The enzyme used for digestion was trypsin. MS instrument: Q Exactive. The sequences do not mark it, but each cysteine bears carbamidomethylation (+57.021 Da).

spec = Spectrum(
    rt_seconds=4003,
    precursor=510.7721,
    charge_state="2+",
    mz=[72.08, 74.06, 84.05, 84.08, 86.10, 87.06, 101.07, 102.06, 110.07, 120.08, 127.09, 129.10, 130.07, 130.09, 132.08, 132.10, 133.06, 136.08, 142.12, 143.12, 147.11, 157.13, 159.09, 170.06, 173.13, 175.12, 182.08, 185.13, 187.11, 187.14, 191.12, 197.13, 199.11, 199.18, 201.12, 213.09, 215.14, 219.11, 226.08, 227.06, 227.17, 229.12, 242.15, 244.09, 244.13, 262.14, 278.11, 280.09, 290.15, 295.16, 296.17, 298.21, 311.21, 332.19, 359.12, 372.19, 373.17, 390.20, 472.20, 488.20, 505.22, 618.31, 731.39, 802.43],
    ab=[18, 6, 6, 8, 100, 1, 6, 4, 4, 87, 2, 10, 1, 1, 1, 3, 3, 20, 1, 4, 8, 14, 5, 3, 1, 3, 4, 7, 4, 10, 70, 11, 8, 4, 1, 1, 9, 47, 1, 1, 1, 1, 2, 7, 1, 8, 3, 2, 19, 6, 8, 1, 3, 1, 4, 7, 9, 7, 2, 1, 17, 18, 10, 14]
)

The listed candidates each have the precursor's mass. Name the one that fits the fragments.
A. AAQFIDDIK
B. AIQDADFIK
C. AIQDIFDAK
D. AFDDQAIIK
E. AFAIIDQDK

E fits best. Matching b and y ions: 1 for A, 2 for B, 2 for C, 3 for D and 9 for E.

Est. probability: 99%
Ion assignments:
147.11 → y1
262.14 → y2
390.20 → y3
505.22 → y4
618.31 → y5
731.39 → y6
802.43 → y7
219.11 → b2
290.15 → b3
129.10 → y1-H2O
130.09 → y1-NH3
244.13 → y2-H2O
372.19 → y3-H2O
373.17 → y3-NH3
488.20 → y4-NH3
191.12 → a2
157.13 → int. AI-CO
185.13 → int. AI
199.18 → int. II-CO
201.12 → int. ID-CO
227.17 → int. II
229.12 → int. ID
244.09 → int. DQ
298.21 → int. AII
332.19 → int. FAI
359.12 → int. DQD
472.20 → int. IDQD
84.05 → Imm-Q-NH3
84.08 → Imm-K-NH3
86.10 → Imm-L/I
101.07 → Imm-Q
120.08 → Imm-F